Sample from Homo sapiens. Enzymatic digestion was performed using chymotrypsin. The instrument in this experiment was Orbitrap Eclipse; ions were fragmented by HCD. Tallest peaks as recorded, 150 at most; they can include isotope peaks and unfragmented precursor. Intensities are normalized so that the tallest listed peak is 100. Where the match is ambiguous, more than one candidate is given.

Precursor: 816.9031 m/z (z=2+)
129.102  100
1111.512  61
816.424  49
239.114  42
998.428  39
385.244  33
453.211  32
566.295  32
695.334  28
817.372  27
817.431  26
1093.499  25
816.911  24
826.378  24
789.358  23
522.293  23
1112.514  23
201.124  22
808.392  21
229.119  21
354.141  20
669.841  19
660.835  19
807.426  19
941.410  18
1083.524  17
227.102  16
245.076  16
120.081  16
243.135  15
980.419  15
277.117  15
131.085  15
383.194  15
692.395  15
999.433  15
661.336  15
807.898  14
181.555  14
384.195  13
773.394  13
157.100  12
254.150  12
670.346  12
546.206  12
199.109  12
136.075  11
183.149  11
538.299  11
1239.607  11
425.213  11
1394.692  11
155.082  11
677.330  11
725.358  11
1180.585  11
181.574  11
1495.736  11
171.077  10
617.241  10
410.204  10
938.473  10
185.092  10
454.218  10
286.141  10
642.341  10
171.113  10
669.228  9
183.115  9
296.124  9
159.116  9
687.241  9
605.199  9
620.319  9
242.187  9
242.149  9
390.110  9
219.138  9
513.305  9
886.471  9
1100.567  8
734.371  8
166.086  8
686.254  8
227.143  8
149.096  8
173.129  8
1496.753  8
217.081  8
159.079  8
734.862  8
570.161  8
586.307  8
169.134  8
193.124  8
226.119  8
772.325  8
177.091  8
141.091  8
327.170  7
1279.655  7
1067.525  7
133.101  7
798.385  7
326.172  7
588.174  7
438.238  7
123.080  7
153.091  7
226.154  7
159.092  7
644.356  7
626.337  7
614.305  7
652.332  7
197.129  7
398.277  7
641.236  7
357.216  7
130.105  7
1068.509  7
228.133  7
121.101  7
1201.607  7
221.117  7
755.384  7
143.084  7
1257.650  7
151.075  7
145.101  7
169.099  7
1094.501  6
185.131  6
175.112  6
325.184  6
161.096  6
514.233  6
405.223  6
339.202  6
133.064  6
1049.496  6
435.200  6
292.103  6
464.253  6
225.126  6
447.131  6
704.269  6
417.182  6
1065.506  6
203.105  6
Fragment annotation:
ion	m/z
y1	166.086
y4	522.293
y6	692.395
y7	807.426
y8	938.473
y9	1067.525
y10	1180.585
y11	1279.655
y12	1394.692
y13	1495.736
b2	239.114
b3	354.141
b4	453.211
b5	566.295
b6	695.334
b7	826.378
b8	941.410
b9	998.428
b10	1111.512
b11	1239.607
b12++	669.841
b13++	734.371
y2-H2O	277.117
y9-H2O	1049.496
b4-H2O	435.200
b6-H2O	677.330
b9-H2O	980.419
b10-H2O	1093.499
b12-H2O++	660.835
b13-H2O++	725.358
a4	425.213
a5	538.299
a7	798.385
a10	1083.524
prec-H2O++	807.898
prec-NH3++	808.392
internal GI	171.113
internal VE-CO	201.124
internal TD	217.081
internal IE-H2O	225.126
internal VE	229.119
internal IK	242.187
internal IE	243.135
internal N[Deamidated]GI	286.141
internal KVE-H2O	339.202
internal KVE	357.216
internal GIKV	398.277
internal MN[Deamidated]GI	417.182
immonium F	120.081
b4 13C	454.218
b12-H2O++ 13C	661.336
b12++ 13C	670.346
b9 13C	999.433
b10-H2O 13C	1094.501
b10 13C	1112.514
Rank 1: HTDVIEMN[Deamidated]GIKVEF
Confidence: 99%
Formula: C72H113N17O24S | Precursor error: +3.1 ppm | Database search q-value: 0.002 | Protein's organism: Homo sapiens | Precursor neutral mass: 1631.792 Da